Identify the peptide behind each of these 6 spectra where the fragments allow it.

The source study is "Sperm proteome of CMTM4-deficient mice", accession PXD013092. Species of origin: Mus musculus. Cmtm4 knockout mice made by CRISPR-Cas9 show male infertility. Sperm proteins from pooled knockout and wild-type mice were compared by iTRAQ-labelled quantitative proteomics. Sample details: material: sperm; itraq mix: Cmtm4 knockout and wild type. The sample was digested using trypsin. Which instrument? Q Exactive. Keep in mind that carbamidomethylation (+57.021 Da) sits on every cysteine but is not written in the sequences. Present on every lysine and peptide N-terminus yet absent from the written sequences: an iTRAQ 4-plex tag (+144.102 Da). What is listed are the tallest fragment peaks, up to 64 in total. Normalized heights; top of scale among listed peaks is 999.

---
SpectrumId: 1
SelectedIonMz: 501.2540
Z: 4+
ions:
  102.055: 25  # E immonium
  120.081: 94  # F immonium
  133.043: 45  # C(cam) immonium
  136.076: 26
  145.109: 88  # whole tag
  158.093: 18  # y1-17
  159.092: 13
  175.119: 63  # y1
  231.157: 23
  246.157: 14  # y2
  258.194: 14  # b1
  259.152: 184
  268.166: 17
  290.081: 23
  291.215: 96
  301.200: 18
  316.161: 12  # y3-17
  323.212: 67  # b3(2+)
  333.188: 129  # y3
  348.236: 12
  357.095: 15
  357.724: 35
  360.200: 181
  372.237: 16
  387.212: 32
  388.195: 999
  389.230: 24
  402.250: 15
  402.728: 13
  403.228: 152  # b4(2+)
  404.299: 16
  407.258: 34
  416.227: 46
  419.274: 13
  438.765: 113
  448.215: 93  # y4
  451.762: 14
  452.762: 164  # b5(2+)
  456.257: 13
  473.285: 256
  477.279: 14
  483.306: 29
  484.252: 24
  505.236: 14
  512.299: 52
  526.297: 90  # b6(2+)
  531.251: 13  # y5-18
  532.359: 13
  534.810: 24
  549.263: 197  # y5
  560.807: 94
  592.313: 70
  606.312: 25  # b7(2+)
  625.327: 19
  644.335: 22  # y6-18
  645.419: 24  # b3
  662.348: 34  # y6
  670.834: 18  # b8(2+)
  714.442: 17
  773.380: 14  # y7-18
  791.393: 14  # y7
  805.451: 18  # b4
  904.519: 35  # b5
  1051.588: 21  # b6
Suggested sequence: IKDCVFCELTDSAR (confident)
Calculated monoisotopic mass: 2000.9903 Da; Order taken from the database: K2-D3

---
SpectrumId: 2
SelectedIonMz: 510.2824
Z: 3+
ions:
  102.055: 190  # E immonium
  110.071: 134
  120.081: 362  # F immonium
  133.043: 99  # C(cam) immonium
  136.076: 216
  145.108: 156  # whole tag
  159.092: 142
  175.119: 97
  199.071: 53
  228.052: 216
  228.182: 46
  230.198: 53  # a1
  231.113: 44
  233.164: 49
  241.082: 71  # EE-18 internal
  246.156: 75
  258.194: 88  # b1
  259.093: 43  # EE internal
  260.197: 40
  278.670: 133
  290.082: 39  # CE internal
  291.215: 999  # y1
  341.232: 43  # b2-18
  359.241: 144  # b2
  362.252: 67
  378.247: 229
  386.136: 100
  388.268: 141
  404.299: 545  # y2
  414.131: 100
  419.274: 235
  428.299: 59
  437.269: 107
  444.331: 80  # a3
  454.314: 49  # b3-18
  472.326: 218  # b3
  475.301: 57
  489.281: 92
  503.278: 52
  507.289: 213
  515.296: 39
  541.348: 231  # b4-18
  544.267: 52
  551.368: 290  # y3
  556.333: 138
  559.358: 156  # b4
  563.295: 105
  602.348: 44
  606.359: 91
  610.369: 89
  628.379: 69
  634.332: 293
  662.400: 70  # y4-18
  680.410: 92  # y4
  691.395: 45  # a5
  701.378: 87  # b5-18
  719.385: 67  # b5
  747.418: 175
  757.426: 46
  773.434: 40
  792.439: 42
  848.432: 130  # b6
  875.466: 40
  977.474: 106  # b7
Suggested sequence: LTLSCEEFIK picked at isotope +1 (confident)
Calculated monoisotopic mass: 1526.8258 Da; Order taken from the database: none

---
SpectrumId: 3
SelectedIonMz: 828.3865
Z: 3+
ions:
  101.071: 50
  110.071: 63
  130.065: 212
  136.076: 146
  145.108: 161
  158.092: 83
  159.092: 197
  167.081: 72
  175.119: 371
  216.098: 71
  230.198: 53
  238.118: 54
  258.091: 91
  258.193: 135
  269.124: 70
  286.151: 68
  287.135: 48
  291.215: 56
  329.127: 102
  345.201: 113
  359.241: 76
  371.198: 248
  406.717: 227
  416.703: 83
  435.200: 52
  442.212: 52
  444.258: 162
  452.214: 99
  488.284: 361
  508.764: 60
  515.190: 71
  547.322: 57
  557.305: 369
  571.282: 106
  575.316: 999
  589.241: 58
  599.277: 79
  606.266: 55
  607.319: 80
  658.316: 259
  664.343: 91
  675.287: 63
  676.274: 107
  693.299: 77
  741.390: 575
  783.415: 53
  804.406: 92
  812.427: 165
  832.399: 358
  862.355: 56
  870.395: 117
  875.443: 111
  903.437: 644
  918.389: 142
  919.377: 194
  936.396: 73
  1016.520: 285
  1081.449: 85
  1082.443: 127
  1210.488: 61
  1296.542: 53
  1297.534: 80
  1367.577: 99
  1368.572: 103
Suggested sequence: no confident match

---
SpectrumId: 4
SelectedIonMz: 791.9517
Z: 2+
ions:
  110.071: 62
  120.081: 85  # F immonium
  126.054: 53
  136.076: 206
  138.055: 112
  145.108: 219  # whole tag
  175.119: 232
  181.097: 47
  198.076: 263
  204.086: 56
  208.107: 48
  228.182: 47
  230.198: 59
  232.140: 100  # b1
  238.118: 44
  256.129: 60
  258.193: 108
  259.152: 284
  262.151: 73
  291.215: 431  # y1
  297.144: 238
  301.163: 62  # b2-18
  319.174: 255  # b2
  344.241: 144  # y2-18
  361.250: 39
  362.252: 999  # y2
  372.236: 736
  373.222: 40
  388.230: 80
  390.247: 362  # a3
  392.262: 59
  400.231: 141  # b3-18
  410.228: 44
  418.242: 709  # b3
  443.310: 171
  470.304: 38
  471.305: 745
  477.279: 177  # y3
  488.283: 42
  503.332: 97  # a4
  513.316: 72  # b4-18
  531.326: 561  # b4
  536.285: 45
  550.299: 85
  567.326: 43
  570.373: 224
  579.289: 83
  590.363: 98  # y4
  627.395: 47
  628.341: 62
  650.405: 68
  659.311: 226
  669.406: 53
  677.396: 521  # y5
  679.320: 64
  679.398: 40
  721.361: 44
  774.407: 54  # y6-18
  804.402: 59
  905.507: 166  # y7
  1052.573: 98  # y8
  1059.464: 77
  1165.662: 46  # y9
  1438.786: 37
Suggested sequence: SSVLFLN(deam)SLDAK (confident)
Calculated monoisotopic mass: 1581.8858 Da; Order taken from the database: L6-N7

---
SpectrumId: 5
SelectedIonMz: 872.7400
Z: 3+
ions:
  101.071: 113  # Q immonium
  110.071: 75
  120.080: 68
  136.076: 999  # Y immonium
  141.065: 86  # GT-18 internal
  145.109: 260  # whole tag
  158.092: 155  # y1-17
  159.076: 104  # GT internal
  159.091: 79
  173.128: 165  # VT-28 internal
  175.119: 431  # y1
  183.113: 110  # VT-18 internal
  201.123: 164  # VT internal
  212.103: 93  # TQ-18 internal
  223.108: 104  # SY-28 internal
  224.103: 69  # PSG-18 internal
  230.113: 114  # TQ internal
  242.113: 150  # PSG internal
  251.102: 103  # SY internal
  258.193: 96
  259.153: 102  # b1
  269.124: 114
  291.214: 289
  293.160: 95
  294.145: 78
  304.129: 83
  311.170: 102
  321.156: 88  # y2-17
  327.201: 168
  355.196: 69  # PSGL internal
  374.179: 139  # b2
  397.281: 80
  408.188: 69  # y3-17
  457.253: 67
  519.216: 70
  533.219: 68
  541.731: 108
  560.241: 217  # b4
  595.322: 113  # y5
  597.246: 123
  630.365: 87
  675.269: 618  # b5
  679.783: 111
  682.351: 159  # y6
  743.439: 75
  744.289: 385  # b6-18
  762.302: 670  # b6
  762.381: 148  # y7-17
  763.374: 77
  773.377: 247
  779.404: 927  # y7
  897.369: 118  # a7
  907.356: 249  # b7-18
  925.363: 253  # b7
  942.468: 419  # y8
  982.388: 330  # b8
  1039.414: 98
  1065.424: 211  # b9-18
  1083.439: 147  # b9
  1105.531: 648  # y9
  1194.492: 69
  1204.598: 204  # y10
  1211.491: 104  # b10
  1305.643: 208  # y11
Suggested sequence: NDGEDSYGTQVTVYYPSGLSYR picked at isotope +1 (confident)
Calculated monoisotopic mass: 2614.1945 Da; Order taken from the database: G3-E4, G18-Y21

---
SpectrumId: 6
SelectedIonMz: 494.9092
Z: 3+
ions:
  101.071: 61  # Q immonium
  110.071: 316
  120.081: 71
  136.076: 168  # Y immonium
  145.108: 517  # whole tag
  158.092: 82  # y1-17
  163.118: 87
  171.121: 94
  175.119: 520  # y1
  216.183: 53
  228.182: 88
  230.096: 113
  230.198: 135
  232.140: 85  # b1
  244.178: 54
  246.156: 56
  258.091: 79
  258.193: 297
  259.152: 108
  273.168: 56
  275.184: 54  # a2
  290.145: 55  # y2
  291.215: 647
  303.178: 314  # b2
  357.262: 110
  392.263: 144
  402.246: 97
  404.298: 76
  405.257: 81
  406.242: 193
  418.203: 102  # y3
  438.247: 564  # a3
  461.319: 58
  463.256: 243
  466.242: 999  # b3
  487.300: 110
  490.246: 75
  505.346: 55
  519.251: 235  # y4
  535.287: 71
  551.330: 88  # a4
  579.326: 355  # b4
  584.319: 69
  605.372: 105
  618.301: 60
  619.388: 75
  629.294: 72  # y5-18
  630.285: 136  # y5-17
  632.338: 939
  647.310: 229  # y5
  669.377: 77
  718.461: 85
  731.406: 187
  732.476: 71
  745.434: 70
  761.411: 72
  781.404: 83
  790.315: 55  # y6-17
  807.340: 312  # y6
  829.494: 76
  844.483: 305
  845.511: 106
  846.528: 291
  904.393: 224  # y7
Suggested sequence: SAYIPCQTQDR (confident)
Calculated monoisotopic mass: 1481.7055 Da; Order taken from the database: none